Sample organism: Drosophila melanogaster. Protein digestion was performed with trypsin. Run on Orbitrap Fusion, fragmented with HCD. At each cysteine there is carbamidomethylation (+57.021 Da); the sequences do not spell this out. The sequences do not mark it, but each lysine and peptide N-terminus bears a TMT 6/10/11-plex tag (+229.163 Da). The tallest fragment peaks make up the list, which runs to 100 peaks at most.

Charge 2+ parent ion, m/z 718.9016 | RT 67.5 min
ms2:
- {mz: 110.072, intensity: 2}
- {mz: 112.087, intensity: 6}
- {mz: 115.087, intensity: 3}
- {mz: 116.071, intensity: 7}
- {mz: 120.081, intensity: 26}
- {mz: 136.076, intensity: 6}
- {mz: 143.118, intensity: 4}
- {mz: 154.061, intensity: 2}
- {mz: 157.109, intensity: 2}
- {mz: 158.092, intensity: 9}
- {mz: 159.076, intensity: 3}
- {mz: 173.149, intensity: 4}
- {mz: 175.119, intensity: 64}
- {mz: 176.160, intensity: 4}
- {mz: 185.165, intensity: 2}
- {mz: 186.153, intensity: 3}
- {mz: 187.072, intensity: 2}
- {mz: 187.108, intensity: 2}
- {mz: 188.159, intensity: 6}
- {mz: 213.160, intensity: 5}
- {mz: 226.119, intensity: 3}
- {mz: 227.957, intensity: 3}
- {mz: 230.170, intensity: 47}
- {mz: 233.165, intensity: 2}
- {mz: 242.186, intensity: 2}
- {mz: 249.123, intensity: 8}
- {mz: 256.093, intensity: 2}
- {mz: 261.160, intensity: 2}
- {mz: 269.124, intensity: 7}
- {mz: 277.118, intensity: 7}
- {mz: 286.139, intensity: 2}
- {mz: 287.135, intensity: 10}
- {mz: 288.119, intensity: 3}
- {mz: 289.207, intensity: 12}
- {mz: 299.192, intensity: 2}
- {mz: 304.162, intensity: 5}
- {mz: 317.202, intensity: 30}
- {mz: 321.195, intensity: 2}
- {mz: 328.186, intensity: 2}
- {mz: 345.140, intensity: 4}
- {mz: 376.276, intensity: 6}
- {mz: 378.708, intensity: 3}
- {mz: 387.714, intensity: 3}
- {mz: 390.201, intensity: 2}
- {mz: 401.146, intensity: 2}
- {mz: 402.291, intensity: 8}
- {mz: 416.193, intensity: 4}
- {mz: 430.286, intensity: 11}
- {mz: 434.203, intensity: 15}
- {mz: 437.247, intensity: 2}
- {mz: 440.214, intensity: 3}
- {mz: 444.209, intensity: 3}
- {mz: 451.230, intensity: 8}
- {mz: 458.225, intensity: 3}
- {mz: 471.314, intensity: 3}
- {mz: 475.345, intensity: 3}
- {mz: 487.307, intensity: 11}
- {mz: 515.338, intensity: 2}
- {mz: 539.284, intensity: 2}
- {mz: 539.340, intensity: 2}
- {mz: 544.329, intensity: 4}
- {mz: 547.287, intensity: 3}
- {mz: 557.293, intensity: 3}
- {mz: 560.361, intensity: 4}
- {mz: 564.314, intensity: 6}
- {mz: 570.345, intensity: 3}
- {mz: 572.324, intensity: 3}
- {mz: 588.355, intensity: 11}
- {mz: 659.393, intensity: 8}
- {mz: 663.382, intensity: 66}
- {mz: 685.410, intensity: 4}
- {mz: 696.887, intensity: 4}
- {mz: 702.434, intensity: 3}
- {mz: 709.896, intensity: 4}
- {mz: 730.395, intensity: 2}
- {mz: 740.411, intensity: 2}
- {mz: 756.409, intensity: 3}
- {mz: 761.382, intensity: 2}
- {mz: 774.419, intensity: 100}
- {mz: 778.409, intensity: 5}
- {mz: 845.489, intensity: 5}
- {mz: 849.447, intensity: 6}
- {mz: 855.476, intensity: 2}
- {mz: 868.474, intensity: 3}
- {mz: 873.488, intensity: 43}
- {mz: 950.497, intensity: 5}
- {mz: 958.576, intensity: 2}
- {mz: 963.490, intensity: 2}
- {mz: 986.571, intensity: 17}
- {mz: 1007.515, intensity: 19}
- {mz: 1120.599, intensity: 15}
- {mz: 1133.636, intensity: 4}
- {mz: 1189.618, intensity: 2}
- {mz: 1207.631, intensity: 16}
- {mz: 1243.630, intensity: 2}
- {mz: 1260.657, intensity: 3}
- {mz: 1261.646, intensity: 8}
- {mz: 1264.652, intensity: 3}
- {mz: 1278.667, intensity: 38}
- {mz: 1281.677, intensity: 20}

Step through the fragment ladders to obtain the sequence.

The neutral mass is 1435.789 Da for the 2+ precursor at m/z 718.9016.

y-ion series, C-terminus onward, starting at 19.018 (water plus a proton):
y1 175.119: +156.101 = R
y2 304.162: +129.043 = E
y3 451.230: +147.068 = F
y4 564.314: +113.084 = L/I
y5 663.382: +99.068 = V
y6 778.409: +115.027 = D
y7 849.447: +71.038 = A
y8 950.497: +101.050 = T
y9 1007.515: +57.018 = G
y10 1120.599: +113.084 = L/I
From the last y ion up to MH+: 316.20 = S with the terminal +229.16

b series, N-terminal end first, starting from the mass of a proton (1.007):
b1 317.202: +316.195 = S with the terminal +229.16
b2 430.286: +113.084 = L/I
b3 487.307: +57.021 = G
b4 588.355: +101.048 = T
b5 659.393: +71.038 = A
b6 774.419: +115.026 = D
b7 873.488: +99.069 = V
b8 986.571: +113.083 = L/I
b9 1133.636: +147.065 = F
Gap from the last b ion to MH+ - H2O: 285.15 = a gap, perhaps E + R, or V + W

Peptide matched to the spectrum: SLGTADVIFER, computed mass 1435.787 Da. The ladders do not distinguish L from I.

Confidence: confident
Ion assignments: 112.09 (immonium R-NH3); 120.08 (immonium F); 157.11 (y1-H2O); 158.09 (y1-NH3); 159.08 (GT internal); 175.12 (y1); 185.17 (VI-CO internal); 187.07 (AD internal); 213.16 (VI internal); 230.17 (tag ion); 233.17 (IF-CO internal); 249.12 (FE-CO internal); 261.16 (IF internal); 277.12 (FE internal); 286.14 (ADV internal); 287.14 (y2-NH3); 288.12 (TAD internal); 289.21 (a1); 304.16 (y2); 317.20 (b1); 328.19 (DVI internal); 345.14 (GTAD internal); 390.20 (IFE internal); 402.29 (a2); 430.29 (b2); 434.20 (y3-NH3); 451.23 (y3); 487.31 (b3); 547.29 (y4-NH3); 560.36 (a4); 564.31 (y4); 570.35 (b4-H2O); 588.36 (b4); 659.39 (b5); 663.38 (y5); 709.90 (precursor-H2O^2); 756.41 (b6-H2O); 761.38 (y6-NH3); 774.42 (b6); 778.41 (y6); 845.49 (a7); 849.45 (y7); 855.48 (b7-H2O); 873.49 (b7); 950.50 (y8); 958.58 (a8); 986.57 (b8); 1007.52 (y9); 1120.60 (y10); 1133.64 (b9)